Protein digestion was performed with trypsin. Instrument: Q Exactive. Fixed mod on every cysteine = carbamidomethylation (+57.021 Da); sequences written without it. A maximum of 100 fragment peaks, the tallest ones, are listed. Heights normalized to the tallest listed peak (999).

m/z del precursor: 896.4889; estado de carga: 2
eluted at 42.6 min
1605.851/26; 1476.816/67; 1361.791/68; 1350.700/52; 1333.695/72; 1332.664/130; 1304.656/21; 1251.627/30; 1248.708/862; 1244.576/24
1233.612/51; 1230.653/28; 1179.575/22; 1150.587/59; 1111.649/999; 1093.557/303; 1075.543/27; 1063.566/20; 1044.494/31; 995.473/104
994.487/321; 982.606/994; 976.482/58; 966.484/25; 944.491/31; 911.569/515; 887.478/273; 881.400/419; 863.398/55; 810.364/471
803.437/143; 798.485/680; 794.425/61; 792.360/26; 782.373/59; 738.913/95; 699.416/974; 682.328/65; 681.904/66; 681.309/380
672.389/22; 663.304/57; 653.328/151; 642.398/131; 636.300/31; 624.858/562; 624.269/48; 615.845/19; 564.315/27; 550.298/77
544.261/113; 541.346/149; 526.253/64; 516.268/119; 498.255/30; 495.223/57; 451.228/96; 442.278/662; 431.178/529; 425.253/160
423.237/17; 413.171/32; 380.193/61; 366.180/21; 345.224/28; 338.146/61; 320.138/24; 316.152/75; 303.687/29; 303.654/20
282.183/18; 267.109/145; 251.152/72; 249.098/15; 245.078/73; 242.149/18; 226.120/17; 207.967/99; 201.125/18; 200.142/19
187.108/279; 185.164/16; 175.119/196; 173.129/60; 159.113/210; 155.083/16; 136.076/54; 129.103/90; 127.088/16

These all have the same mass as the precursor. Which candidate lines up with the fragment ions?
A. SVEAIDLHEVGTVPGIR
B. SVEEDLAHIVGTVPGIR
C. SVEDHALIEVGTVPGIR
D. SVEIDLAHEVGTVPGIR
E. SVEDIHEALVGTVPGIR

E
Matched b and y fragment ions: 18 for A, 20 for B, 20 for C, 21 for D and 27 for E.

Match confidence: 0.99
Fragment annotation:
175.119	y1
345.224	y3
442.278	y4
541.346	y5
642.398	y6
699.416	y7
798.485	y8
911.569	y9
982.606	y10
1111.649	y11
1248.708	y12
624.858	y12^2
1361.791	y13
1476.816	y14
738.913	y14^2
1605.851	y15
803.437	y15^2
187.108	b2
316.152	b3
431.178	b4
544.261	b5
810.364	b7
881.400	b8
994.487	b9
1093.557	b10
1251.627	b12
1350.700	b13
425.253	y4-NH3
672.389	y13-H2O^2
794.425	y15-H2O^2
413.171	b4-H2O
526.253	b5-H2O
792.360	b7-H2O
863.398	b8-H2O
976.482	b9-H2O
1075.543	b10-H2O
1233.612	b12-H2O
159.113	a2
516.268	a5
782.373	a7
887.478	prec-H2O^2
127.088	internal-PG-CO
155.083	internal-PG
173.129	internal-TV-CO
201.125	internal-TV
245.078	internal-ED
249.098	internal-HE-H2O
251.152	internal-IH
267.109	internal-HE
320.138	internal-HEA-H2O
338.146	internal-HEA
366.180	internal-DIH
380.193	internal-IHE
451.228	internal-IHEA
495.223	internal-EDIH